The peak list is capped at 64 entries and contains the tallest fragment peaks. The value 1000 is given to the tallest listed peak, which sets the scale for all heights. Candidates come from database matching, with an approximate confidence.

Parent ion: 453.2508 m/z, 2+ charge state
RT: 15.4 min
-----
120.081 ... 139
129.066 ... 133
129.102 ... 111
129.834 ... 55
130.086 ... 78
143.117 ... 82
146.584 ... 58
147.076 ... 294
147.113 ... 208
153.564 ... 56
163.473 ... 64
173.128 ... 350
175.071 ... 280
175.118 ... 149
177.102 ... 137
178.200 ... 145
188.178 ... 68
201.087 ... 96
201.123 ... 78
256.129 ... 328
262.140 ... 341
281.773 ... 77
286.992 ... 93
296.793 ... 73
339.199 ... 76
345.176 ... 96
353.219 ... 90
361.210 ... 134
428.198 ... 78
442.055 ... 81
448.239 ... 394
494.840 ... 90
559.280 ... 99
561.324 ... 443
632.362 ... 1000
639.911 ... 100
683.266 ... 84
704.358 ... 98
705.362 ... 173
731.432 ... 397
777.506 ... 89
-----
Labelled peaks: 147.11 = y1 +K, 262.14 = y2 +D, 361.21 = y3 +V, 448.24 = y4 +S, 561.32 = y5 +L, 632.36 = y6 +A, 731.43 = y7 +V, 175.07 = b2 +SS, 345.18 = b4 +VA, 129.10 = y1-H2O, 130.09 = y1-NH3, 256.13 = b3-H2O, 147.08 = a2, 173.13 = internal LS-CO, 201.12 = internal LS
Candidate: SSVALSVDK (very high)
Chemical formula: C38H68N10O15
Calculated mass: 904.4866 Da
Precursor mass error: +0.5 ppm
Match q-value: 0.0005
Source protein: Microtubule-associated protein 4 (Map4, Q5M7W5)
Observed mass: 904.487 Da

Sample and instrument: Species listed for the study: Homo sapiens and Rattus norvegicus. The study asks whether O-GlcNAcylation regulates stress granule formation in cardiomyocytes through the stress granule scaffold G3BP1. EGFP-tagged human G3BP1 was expressed in rat H9c2 cardiac cells, affinity purified, and the gel band was analysed by LC-MS/MS to map O-GlcNAc sites. Sample details: strain: H9c2; material: cardiomyoblast cells, GFP-Trap eluate gel band; genotype: overexpression of human EGFP-G3BP1 (adenovirus); dose: MOI 50; time: 24 h after transduction; medium: DMEM with 10% fetal bovine serum; extract: GFP-Trap pull-down, in-gel trypsin digest; fraction: gel bands a-b (~79 kDa doublet). Proteins were proteolysed with trypsin. Acquisition: HCD on Orbitrap Fusion Lumos.